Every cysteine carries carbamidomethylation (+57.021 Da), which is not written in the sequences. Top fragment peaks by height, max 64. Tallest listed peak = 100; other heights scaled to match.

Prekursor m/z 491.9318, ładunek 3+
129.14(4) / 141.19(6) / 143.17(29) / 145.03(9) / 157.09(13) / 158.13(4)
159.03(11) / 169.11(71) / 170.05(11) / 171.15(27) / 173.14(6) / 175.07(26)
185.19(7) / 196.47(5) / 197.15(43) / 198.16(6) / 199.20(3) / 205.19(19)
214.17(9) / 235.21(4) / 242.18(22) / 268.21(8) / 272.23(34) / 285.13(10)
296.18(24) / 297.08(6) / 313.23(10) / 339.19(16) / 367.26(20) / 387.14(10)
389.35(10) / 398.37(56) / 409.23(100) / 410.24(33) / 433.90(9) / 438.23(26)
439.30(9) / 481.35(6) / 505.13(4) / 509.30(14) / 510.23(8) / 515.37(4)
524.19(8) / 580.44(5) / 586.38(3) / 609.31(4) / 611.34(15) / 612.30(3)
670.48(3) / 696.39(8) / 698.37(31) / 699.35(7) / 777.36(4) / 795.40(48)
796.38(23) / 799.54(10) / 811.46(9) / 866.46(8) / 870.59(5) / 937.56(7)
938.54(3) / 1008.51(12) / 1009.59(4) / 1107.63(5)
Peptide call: VAPVVAAAPSSDPHR
Conf.: 0.99
Mods: none; Molecular formula: C64H104N20O20; Calculated mass: 1472.7736 Da; Cleavages seen: 12 of 14; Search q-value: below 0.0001; Protein: Uncharacterized protein MSMEG_2731/MSMEI_2664 (MSMEG_2731, A0QVX6); Protein positions: 44-58
Peak identities: 143.17: a2, 157.09: y1-H2O or y2²⁺, 171.15: b2, 175.07: y1, 205.19: y3²⁺, 268.21: b3, 296.18: b7-H2O²⁺ or b7-NH3²⁺, 313.23: y9³⁺, 367.26: b4, 398.37: y7²⁺, 409.23: y3, 410.24: y3 M+1, 433.90: y8²⁺, 524.19: y4, 611.34: y5, 612.30: y5 M+1, 698.37: y6, 699.35: y6 M+1, 777.36: y7-H2O, 795.40: y7, 796.38: y7 M+1, 866.46: y8, 937.56: y9, 938.54: y9 M+1, 1008.51: y10, 1009.59: y10 M+1, 1107.63: y11

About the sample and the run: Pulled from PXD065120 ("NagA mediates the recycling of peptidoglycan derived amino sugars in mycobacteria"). organism=Mycolicibacterium smegmatis. Conditions of this sample: material: whole cells; medium: Middlebrook 7H9; time: mid-exponential phase (OD600 0.8); genotype: wild type. Protein digestion was performed with trypsin. Instrument used: Orbitrap Fusion. The fragment scans are low resolution (about ±0.5 m/z).